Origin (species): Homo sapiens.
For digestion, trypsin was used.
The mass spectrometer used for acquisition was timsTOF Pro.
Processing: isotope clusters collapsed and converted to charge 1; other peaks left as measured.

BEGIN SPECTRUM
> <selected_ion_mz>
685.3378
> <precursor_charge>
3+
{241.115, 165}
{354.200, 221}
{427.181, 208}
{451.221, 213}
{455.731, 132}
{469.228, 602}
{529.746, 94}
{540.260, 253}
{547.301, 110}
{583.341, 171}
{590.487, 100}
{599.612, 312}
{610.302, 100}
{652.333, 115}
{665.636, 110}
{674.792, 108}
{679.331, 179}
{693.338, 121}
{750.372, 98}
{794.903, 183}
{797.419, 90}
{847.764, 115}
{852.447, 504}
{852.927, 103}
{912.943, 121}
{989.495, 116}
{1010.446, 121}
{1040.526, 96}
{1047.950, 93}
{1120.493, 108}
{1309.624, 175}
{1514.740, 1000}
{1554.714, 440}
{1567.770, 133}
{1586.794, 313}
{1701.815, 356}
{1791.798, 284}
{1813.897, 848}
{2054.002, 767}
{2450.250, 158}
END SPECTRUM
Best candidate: [Delta:H(2)C(2)]-VDIDAPDVDVHGPDWHLK [tentative, 40%]
Precursor neutral mass: 2052.992 Da
Annotated peaks: 1514.740 is y13 | 1813.897 is y16 | 2054.002 is precursor | 469.228 is b4 | 852.447 is y7 | 540.260 is b5 | 354.200 is b3 | 451.221 is b4-H2O | 427.181 is internal-PDVD | 679.331 is precursor-H2O^3 | 583.341 is y4 | 241.115 is b2 | 1567.770 is y14-H2O | 989.495 is y8